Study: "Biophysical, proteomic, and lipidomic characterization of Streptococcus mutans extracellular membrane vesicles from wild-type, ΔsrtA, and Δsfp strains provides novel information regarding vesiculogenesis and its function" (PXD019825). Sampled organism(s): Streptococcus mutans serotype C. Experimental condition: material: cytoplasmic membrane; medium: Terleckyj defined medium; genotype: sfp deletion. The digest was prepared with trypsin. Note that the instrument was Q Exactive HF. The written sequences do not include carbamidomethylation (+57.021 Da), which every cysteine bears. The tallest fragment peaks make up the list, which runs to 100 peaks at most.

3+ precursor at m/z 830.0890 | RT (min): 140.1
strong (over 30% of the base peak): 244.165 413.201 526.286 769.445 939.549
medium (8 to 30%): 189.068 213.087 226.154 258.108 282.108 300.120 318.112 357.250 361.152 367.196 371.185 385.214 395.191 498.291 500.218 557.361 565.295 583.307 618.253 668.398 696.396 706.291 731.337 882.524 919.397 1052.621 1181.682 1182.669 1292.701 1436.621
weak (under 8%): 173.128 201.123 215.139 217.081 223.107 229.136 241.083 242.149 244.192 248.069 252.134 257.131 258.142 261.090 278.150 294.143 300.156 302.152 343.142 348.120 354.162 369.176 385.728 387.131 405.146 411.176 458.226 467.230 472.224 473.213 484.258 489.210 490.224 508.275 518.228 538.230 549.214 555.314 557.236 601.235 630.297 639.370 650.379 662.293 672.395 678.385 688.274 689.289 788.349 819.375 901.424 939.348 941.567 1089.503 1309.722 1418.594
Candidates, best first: {"GMESLGMICSLQELGLPDSIIPK": "99%"}
PTMs: only the fixed ones | Chemical formula: C107H182N26O35S3 | Theoretical neutral mass: 2487.2423 Da | Matched intensity: 70% | Cleavages seen: 16 of 22 | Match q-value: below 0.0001 | Observed mass: 2487.245 Da
Labelled peaks:
| m/z | ion |
|---|---|
| 769.445 | y7 |
| 244.165 | y2 |
| 939.549 | y9 |
| 413.201 | int. LPDS |
| 526.286 | int. PDSII |
| 189.068 | b2 |
| 300.120 | int. PDS |
| 357.250 | y3 |
| 557.361 | y5 |
| 1181.682 | y11 |
| 1052.621 | y10 |
| 258.108 | int. QE |
| 226.154 | y2-H2O |
| 882.524 | y8 |
| 213.087 | int. PD |
| 282.108 | int. PDS-H2O |
| 706.291 | b7 |
| 361.152 | int. ICS |
| 500.218 | b5-H2O |
| 1292.701 | y12-NH3 |
| 318.112 | b3 |
| 1436.621 | b13 |
| 489.210 | int. CSLQ |
| 557.236 | b6-H2O |
| 688.274 | b7-H2O |
| 201.123 | int. SL |
| 242.149 | int. LQ |
| 302.152 | int. LGM |
| 343.142 | int. ICS-H2O |
| 1309.722 | y12 |
| 387.131 | b4-H2O |
| 248.069 | int. CS |
| 173.128 | int. SL-CO |
| 405.146 | b4 |
| 518.228 | b5 |
| 672.395 | y6 |
| 1418.594 | b13-H2O |
| 300.156 | int. ELG |
| 819.375 | b8 |
| 261.090 | int. ME |
| 458.226 | int. SLQE |
| 217.081 | int. ES |
| 348.120 | int. MES |